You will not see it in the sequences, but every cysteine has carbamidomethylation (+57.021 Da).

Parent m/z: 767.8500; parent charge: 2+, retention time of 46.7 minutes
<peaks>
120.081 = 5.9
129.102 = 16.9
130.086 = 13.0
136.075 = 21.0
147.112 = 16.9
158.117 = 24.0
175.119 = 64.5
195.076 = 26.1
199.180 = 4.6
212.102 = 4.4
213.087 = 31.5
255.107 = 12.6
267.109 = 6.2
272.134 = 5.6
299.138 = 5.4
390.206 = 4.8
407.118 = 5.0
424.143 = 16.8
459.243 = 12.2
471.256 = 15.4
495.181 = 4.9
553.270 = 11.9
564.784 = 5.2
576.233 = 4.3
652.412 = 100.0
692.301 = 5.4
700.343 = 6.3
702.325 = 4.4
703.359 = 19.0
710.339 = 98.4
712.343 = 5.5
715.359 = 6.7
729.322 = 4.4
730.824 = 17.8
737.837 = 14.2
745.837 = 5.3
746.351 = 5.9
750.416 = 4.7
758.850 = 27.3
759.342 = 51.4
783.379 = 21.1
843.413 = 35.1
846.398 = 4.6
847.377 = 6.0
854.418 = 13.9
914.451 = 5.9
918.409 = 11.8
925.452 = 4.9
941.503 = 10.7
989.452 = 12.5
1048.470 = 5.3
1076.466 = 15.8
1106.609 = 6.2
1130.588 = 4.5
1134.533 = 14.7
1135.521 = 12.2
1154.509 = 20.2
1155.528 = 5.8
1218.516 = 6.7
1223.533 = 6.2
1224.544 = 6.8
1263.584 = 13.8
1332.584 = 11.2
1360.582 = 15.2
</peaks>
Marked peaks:
175.12	y1 +R
459.24	y3 +FH
746.35	y6 +GTE
843.41	y7 +P
914.45	y8 +A
1134.53	y10 +GY
1263.58	y11 +E
710.34	y12^2 +R
272.13	b2 +DR
692.30	b6
1076.47	b10
1223.53	b11 +F
1360.58	b12 +H
729.32	y6-NH3
255.11	b2-NH3
1048.47	a10
758.85	parent-H2O^2
759.34	parent-NH3^2
120.08	imm F
136.08	imm Y
1224.54	b11 isotope
Proposed peptides: {"DREGYAPGTEFHR": 0.99}
Modifications: none | Molecular formula: C66H95N21O22 | Calculated mass: 1533.6961 Da | Matched intensity: 44% | Protein match: Caspase-2 (CASP2, P42575) | Precursor neutral mass: 1533.685 Da

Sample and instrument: The origin of the sample is Homo sapiens. Enzyme: trypsin. Peptides were fragmented with HCD.